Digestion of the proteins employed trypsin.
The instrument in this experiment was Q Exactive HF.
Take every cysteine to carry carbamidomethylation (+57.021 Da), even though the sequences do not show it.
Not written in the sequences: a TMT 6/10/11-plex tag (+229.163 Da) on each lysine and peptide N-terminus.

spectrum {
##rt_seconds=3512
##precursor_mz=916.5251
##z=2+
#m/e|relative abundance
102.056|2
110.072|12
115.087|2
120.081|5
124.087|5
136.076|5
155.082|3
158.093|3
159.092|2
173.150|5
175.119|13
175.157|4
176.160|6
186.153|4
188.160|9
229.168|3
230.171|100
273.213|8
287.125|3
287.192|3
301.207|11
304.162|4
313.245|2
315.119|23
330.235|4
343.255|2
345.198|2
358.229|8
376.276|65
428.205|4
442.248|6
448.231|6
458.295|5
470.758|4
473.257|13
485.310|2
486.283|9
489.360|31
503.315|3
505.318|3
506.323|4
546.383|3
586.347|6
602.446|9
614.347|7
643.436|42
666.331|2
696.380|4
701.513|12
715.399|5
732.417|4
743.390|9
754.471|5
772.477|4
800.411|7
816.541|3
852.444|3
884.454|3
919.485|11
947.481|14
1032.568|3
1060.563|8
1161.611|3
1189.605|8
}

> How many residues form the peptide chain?
Length: 13 residues.

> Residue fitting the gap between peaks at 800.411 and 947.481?
With a residue mass of 147.068, phenylalanine (F) matches the gap of 147.070.

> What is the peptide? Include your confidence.
AGQQEGFLEPGLK (99%)

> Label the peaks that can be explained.
mz,ion
102.056,Imm-E
120.081,Imm-F
155.082,internal PG
230.171,tag ion
273.213,a1
301.207,b1
330.235,a2
358.229,b2
376.276,y1
458.295,a3
486.283,b3
489.360,y2
546.383,y3
614.347,b4
643.436,y4
715.399,a5
743.390,b5
754.471,y5-H2O
772.477,y5
800.411,b6
919.485,a7
947.481,b7
1032.568,a8
1060.563,b8
1161.611,a9
1189.605,b9

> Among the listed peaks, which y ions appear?
y1, y2, y3, y4 and y5.

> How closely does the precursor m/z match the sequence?
The mass error is +6.1 ppm, as the calculated m/z is 916.5195.

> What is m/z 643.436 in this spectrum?
m/z 643.436 corresponds to y4, i.e. the last 4 residues (PGLK), charge 1+.